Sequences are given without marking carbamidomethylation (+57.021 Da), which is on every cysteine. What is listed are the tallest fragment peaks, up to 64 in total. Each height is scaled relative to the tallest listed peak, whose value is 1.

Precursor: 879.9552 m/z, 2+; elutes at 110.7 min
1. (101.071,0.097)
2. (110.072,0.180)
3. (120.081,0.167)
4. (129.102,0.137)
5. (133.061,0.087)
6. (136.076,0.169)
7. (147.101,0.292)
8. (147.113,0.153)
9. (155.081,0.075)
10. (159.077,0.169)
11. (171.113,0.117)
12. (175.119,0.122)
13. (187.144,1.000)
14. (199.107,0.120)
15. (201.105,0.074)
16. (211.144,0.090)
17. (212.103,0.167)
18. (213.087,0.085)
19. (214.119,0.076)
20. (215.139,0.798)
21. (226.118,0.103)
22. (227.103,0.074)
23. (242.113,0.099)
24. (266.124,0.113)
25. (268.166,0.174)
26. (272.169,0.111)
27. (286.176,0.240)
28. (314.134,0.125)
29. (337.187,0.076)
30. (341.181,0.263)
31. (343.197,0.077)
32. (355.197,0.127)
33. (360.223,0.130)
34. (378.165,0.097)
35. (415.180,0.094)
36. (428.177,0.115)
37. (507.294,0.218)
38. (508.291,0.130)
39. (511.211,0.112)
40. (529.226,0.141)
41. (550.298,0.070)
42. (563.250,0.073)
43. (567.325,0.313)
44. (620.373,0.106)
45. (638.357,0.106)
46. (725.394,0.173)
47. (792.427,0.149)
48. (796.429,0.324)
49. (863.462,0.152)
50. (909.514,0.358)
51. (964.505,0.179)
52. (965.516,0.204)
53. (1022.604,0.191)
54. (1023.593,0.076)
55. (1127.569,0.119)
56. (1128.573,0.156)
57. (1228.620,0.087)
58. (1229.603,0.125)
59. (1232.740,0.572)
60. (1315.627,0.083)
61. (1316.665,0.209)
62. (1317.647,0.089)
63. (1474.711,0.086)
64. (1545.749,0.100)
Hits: {"TLASASTYTAGDIFNVK": "99%"}
PTMs: none | Elemental formula: C78H123N19O27 | Explained intensity: 42% | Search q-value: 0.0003 | Order taken from the database: T1-L2, S4-S6, G11-D12, N15-V16
Fragment annotation: a2+ = 187.144, b2+ = 215.139, b3+ = 286.176, y4+ = 507.294, y9+ isotope = 965.516, y9+ = 964.505, b3-H2O+ = 268.166, immonium Y = 136.076, immonium F = 120.081, y10+ isotope = 1128.573, y1+ = 147.113, y8+ = 863.462, y7+ = 792.427, y1-H2O+ = 129.102, y3+ = 360.223, b4-H2O+ = 355.197, y10+ = 1127.569, y5+ = 620.373, y11+ = 1228.620, y3-NH3+ = 343.197

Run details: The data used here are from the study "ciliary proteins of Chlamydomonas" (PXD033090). The sample originates from Chlamydomonas reinhardtii. Sample conditions: strain: 21gr (CC-1690, mt+); genotype: wild type; material: cilia. Proteins were proteolysed with trypsin. Which instrument and fragmentation? Q Exactive HF and HCD.